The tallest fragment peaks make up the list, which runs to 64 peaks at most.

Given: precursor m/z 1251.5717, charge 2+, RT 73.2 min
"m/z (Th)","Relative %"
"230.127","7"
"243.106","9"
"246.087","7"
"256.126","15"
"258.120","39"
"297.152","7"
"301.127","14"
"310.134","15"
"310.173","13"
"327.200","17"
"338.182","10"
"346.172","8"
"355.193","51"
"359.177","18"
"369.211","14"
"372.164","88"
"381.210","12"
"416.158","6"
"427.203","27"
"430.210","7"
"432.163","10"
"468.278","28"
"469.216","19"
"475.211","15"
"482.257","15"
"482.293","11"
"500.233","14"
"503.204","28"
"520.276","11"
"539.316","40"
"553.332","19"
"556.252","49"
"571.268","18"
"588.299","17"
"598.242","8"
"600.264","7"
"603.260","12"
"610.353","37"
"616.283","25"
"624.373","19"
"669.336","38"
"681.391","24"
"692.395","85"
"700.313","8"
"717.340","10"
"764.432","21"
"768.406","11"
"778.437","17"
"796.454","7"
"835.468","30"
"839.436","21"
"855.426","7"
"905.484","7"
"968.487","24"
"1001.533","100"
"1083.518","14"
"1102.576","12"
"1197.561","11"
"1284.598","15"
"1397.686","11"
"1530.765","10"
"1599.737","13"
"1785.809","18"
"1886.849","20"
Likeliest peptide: AWNMLTGESDLSNN(deam)EAVLSMYR 0.98
Modified residues: deamidation on N14
Chemical formula: C106H164N28O38S2
Calculated mass: 2501.1203 Da
Share of listed intensity explained: 40%
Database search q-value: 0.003
Protein: Internal virion protein (gp36, A9J7C3)
Position in protein: 536-557
Species: Pseudomonas phage
Annotation: a2 at 230.127, b2 at 258.120, y2 at 338.182, internal NML at 359.177, b3 at 372.164, y3 at 469.216, a4 at 475.211, b4 at 503.204, y4 at 556.252, a5 at 588.299, b5 at 616.283, y5 at 669.336, b6-NH3 at 700.313, b6 at 717.340, y6 at 768.406, y7 at 839.436, y8 at 968.487, y9 at 1083.518, y10 at 1197.561, y11 at 1284.598, y12 at 1397.686, y14 at 1599.737, y16 at 1785.809, y17 at 1886.849

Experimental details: Species of origin: Pseudomonas phage LUZ19. Digestion was done with trypsin. The peptides were measured on impact II.